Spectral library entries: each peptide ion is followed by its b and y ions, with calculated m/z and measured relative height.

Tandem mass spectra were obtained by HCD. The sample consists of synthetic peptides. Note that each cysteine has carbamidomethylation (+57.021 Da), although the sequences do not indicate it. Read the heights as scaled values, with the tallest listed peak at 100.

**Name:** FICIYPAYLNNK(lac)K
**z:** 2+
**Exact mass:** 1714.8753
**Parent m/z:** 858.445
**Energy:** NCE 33
1019.552/100[y8] 1182.615/41[y9] 261.160/22[b2] 575.315/20[y4] 688.399/17[y5] 851.462/15[y6] 461.272/10[y3] 1295.699/9[y10]
922.499/9[y7] 347.229/6[y2] 510.280/5[y8++] 591.811/4[y9++] 147.113/3[y1]

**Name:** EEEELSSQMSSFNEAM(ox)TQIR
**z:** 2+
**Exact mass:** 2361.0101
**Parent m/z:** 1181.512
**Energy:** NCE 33
259.092/100[b2] 1299.600/56[y11] 175.119/45[y1] 517.178/35[b4] 517.309/35[y4] 1212.568/34[y10] 388.135/33[b3] 1430.640/31[y12]
1125.536/30[y9] 978.467/29[y8] 735.382/22[y6] 1732.763/19[y15] 630.262/18[b5] 1558.699/16[y13] 288.203/16[y2] 664.345/15[y5]

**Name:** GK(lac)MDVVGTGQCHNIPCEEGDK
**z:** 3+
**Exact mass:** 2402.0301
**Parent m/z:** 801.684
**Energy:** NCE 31
258.145/100[b2] 504.212/16[b4] 389.185/14[b3] 319.161/11[y3] 147.113/10[y1] 1007.933/8[y18++] 262.140/7[y2] 448.204/6[y4]
577.246/4[y5] 978.424/4[b17++] 603.281/4[b5] 834.330/3[y7] 950.420/2[y17++] 671.798/2[b12++] 302.144/2[b5++] 1173.512/1[y20++]
702.349/1[b6] 1071.456/1[b19++]